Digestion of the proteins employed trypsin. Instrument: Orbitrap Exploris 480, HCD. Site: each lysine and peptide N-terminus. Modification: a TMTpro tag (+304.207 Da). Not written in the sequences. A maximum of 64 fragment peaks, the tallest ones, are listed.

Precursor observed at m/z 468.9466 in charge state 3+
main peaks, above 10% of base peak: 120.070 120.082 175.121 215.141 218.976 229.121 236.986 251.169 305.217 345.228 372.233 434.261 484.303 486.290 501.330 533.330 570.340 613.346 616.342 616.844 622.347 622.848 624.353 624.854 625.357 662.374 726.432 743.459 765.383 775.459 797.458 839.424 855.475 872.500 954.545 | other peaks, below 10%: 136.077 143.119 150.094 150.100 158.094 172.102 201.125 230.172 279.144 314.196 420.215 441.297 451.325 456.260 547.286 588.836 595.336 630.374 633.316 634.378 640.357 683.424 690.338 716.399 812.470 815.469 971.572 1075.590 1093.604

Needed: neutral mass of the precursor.
Evaluating 3 × (m/z − 1.00728) gives 1403.818 Da.

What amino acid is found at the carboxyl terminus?
Arginine, R.

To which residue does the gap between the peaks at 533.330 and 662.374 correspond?
Spacing 129.044 -> glutamate (E), residue mass 129.043.

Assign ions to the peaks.
175.121 y1+, 501.330 y4+, 251.169 y4++, 630.374 y5+, 743.459 y6+, 372.233 y6++, 872.500 y7+, 971.572 y8+, 486.290 y8++, 434.261 b1+, 533.330 b2+, 662.374 b3+, 775.459 b4+, 158.094 y1-NH3+, 314.196 y2-NH3+, 484.303 y4-NH3+, 613.346 y5-NH3+, 726.432 y6-NH3+, 855.475 y7-NH3+, 954.545 y8-NH3+, 634.378 a3+, 201.125 internal-VE-CO, 229.121 internal-VE, 456.260 internal-EGIR, 305.217 tag ion

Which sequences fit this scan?
EVELEGIRR
Probability: 0.99

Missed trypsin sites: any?
After R8; 1 in total.

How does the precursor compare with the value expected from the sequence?
m/z calculated: 468.9425. Resulting error: +8.7 ppm.